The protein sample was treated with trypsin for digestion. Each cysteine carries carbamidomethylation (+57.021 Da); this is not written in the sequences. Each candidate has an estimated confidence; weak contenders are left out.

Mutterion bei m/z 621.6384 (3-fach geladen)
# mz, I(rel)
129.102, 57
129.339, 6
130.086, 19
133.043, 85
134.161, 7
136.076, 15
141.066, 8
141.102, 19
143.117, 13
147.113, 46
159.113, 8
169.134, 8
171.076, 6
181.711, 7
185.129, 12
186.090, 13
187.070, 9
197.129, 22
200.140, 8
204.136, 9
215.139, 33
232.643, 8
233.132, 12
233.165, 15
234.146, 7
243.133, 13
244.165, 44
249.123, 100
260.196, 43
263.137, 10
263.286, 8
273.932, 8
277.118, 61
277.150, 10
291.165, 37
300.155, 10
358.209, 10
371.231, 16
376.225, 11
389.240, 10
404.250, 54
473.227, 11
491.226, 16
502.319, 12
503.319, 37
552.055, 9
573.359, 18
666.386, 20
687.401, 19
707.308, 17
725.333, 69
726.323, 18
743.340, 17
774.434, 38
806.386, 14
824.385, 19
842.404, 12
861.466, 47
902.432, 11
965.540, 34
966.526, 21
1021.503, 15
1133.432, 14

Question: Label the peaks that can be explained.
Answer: y1 = 147.113; y2 = 260.196; y3 = 389.240; y4 = 502.319; y5 = 573.359; y6 = 687.401; y7 = 774.434; y8 = 861.466; y9 = 1021.503; b2 = 243.133; b6 = 743.340; b7 = 842.404; y1-H2O = 129.102; y1-NH3 = 130.086; y3-H2O = 371.231; b4-H2O = 491.226; b6-H2O = 725.333; b7-H2O = 824.385; a2 = 215.139; Imm-C(cam) = 133.043

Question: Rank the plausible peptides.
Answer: ELEHFSVCSSNALEIK (99%)

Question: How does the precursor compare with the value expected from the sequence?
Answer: The error is +2.9 ppm relative to the theoretical m/z of 621.6366.